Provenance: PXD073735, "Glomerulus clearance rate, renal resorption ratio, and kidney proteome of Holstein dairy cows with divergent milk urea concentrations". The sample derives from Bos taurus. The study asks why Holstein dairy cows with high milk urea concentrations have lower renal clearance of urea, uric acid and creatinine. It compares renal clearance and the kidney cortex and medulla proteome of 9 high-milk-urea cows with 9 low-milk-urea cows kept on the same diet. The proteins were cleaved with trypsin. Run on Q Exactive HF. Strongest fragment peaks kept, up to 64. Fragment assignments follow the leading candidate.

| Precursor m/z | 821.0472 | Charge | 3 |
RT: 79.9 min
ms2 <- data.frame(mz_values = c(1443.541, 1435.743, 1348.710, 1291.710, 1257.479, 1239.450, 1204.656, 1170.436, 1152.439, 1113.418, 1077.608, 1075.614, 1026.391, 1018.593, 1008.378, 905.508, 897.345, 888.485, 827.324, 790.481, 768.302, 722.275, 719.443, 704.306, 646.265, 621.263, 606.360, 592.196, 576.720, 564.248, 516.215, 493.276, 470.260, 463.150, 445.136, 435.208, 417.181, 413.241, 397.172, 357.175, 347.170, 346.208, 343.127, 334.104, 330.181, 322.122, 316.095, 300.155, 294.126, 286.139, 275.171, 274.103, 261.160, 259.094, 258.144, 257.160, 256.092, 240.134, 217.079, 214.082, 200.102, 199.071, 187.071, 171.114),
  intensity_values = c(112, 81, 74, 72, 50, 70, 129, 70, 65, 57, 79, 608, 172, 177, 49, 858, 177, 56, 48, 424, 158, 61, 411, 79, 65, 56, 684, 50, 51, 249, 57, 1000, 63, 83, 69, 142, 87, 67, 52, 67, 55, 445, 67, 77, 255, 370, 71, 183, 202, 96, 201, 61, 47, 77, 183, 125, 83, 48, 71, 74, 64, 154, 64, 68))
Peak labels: 275.171 (y2 +QK); 346.208 (y3 +A); 493.276 (y4 +F); 606.360 (y5 +I); 719.443 (y6 +L); 790.481 (y7 +A); 905.508 (y8 +D); 1018.593 (y9 +L); 1075.614 (y10 +G); 1204.656 (y11 +E); 1348.710 (y13 +GS); 1435.743 (y14 +S); 322.122 (b2 +FC[+71.0371]); 435.208 (b3 +L); 564.248 (b4 +E); 768.302 (b6 +GM[+15.9949]); 897.345 (b7 +E); 1026.391 (b8 +E); 1113.418 (b9 +S); 1170.436 (b10 +G); 1257.479 (b11 +S); 1443.541 (b13 +EG); 257.160 (y2-H2O); 258.144 (y2-NH3); 888.485 (y8-NH3); 704.306 (b6-CH4SO); 1008.378 (b8-H2O); 1152.439 (b10-H2O); 294.126 (a2); 171.114 (GL internal); 187.071 (EG internal); 200.102 (AQ internal); 256.092 (ESG-H2O internal); 259.094 (EE internal); 261.160 (IF internal); 274.103 (ESG internal); 286.139 (GLD internal); 300.155 (LEG internal); 316.095 (EGM[+15.9949]-H2O internal); 334.104 (EGM[+15.9949] internal); 347.170 (FAQ internal); 357.175 (GLDA internal); 413.241 (LDAL internal); 417.181 (C[+71.0371]LE internal); 463.150 (EGM[+15.9949]E internal)
Match: FC[+71.0371]LEGM[+15.9949]EESGSEGLDALIFAQK (very high)
Modified residues: propionamide on C2 and oxidation on M6
Molecular formula: C106H165N25O38S2
Error: +0.4 ppm
Explained intensity: 86%
Backbone bonds with an ion: 18 of 21
Residues whose order the peaks leave open: F1-C2, G5-M6, Q21-K22